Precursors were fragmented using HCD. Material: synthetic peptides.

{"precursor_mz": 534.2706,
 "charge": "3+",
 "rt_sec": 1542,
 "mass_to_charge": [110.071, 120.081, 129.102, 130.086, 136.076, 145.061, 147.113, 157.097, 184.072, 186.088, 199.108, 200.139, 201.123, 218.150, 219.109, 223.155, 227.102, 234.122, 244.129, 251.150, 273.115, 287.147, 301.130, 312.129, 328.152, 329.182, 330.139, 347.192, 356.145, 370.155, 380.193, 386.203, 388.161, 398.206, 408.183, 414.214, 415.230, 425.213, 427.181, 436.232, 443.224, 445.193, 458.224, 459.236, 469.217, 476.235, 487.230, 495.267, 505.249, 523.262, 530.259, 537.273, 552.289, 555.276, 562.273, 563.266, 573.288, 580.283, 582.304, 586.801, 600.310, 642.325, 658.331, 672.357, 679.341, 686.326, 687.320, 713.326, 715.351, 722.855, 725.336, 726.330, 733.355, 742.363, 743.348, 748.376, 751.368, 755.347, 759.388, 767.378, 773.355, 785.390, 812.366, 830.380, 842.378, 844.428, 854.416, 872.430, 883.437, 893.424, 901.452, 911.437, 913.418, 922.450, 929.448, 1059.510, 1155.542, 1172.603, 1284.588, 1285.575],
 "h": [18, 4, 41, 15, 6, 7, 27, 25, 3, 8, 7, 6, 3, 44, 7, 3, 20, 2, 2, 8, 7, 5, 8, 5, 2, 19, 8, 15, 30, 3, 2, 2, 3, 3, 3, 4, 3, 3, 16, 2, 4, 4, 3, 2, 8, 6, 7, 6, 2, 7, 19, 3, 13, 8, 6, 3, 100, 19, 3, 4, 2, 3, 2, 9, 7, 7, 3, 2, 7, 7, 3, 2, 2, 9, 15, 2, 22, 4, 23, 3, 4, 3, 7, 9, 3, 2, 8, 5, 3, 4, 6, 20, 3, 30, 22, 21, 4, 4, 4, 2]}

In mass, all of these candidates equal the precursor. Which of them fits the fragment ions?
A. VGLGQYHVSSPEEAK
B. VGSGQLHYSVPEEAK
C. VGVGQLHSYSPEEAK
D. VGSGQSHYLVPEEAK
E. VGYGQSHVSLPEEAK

Chosen: B (VGSGQLHYSVPEEAK). The number of matched b and y ions is 9 for A, 18 for B, 9 for C, 15 for D and 11 for E.

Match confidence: 99%
Labelled peaks: H immonium = 110.071, a(2) = 129.102, y(1)-NH3 = 130.086, Y immonium = 136.076, int GS = 145.061, y(1) = 147.113, b(2) = 157.097, int GQ = 186.088, int PE-CO = 199.108, y(2)-H2O = 200.139, y(2)-NH3 = 201.123, y(2) = 218.150, int LH-CO = 223.155, int PE = 227.102, b(3) = 244.129, int LH = 251.150, y(5)++ = 287.147, int HY = 301.130, y(3)-H2O = 329.182, int GSGQ = 330.139, y(3) = 347.192, int PEE = 356.145, int SGQL = 386.203, int HYS = 388.161, int LHY = 414.214, int PEEA = 427.181, int GQLH = 436.232, y(4)-H2O = 458.224, y(4) = 476.235, int HYSV = 487.230, y(9)++ = 530.259, y(5)-H2O = 555.276, y(5) = 573.288, y(10)++ = 586.801, y(6) = 672.357, y(13)++ = 722.855, y(7)-NH3 = 742.363, y(14)++ = 751.368, y(7) = 759.388, a(9) = 901.452, b(9)-H2O = 911.437, y(8) = 922.450, b(9) = 929.448, y(9) = 1059.510, y(10) = 1172.603